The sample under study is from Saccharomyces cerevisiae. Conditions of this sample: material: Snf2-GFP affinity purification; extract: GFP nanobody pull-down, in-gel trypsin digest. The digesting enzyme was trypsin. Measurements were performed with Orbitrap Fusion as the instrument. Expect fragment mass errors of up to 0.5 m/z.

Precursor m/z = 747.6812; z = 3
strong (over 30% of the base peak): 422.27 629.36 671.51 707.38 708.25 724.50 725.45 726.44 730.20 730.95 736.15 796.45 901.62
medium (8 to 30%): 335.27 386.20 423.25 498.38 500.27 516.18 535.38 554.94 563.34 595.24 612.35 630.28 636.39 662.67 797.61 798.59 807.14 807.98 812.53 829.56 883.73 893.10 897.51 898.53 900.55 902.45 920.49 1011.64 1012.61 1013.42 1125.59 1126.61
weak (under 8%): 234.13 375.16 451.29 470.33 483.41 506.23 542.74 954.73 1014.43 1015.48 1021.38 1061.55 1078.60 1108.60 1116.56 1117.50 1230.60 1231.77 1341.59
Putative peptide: ISNANEISAN[+0.9840]TNNTC[+57.0215]TISTSK
Match confidence: 85%
Competing matches: ISNANEISANTN[+0.9840]NTC[+57.0215]TISTSK 5%
PTMs: deamidation on N10 and carbamidomethylation on C15
Chemical formula: C88H149N27O39S
Error: -0.4 ppm
Explained intensity: 62%
Bonds covered: 15 of 20
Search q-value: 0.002
Taxon: Saccharomyces cerevisiae
Residues whose order the peaks leave open: I1-A4, I7-S8, S20-K21
Labelled peaks (top candidate):
* 725.45 = b(7)-17
* 422.27 = y(4)
* 671.51 = y(12)^2
* 629.36 = b(6)
* 901.62 = b(17)-18^2
* 726.44 = b(7)-17 M+1
* 724.50 = b(7)-18
* 796.45 = y(7)
* 636.39 = y(6)
* 612.35 = b(6)-17
* 807.14 = y(15)^2
* 900.55 = b(9)
* 897.51 = y(8)
* 1011.64 = y(9)
* 797.61 = y(7) M+1
* 630.28 = b(6) M+1
* 535.38 = y(5)
* 829.56 = b(8)
* 423.25 = y(4) M+1
* 898.53 = y(8) M+1
* 812.53 = b(8)-17
* 335.27 = y(3)
* 563.34 = y(10)^2
* 386.20 = b(4)
* 500.27 = b(5)
* 1125.59 = y(10)
* 506.23 = y(9)^2
* 1015.48 = b(10)
* 483.41 = b(5)-17
* 1108.60 = y(10)-17
* 1116.56 = b(11)
* 1230.60 = b(12)
* 1341.59 = y(12)
* 234.13 = y(2)
* 1231.77 = b(12) M+1
* 1117.50 = b(11) M+1